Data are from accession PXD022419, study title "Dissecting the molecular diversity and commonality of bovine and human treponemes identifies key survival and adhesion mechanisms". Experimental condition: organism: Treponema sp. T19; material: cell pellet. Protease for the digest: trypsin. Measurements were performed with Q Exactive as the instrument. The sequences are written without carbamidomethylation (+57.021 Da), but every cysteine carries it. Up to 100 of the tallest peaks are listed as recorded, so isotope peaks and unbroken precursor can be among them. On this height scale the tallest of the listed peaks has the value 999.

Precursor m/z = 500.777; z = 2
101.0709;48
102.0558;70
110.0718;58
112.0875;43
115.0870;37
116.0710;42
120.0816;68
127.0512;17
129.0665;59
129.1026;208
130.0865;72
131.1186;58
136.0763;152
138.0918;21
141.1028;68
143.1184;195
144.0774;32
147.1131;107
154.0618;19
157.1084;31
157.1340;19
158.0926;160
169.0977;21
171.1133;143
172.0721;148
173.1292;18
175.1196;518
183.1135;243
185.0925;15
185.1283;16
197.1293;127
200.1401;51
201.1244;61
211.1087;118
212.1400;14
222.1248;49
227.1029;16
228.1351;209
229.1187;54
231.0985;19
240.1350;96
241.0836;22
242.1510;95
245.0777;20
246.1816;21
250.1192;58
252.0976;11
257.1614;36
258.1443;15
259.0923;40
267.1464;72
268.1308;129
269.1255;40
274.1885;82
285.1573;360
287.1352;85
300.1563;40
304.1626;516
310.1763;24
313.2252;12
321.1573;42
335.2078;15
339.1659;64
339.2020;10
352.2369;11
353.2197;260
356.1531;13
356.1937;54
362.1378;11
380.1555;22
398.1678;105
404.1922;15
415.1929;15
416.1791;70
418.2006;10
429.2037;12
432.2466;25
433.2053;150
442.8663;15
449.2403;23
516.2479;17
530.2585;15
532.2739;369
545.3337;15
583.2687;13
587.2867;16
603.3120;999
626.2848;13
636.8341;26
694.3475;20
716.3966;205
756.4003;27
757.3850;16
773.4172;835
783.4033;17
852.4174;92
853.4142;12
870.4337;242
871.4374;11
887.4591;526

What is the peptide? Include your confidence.
INGLAVEER (98%)

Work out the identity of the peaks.
E immonium (102.0558), R-NH3 immonium (112.0875), GL-CO internal (143.1184), NG-CO internal (144.0774), y1-H2O (157.1084), LA-CO internal (157.1340), y1-NH3 (158.0926), GL internal (171.1133), NG internal (172.0721), y1 (175.1196), LA internal (185.1283), a2 (200.1401), VE-CO internal (201.1244), b2-NH3 (211.1087), b2 (228.1351), VE internal (229.1187), EE-CO internal (231.0985), EE-H2O internal (241.0836), GLA internal (242.1510), a3 (257.1614), EE internal (259.0923), b3-H2O (267.1464), b3-NH3 (268.1308), b3 (285.1573), y2-NH3 (287.1352), AVE internal (300.1563), y2 (304.1626), NGLA internal (356.1937), y3-H2O (415.1929), y3-NH3 (416.1791), y3 (433.2053), y4 (532.2739), y5 (603.3120), y6 (716.3966), y7 (773.4172), y8-NH3 (870.4337), y8-NH3+i (871.4374), y8 (887.4591)

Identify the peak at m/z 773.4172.
Identity of m/z 773.4172: y7 - the last 7 residues (GLAVEER), charge 1+.

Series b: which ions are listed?
b2 and b3.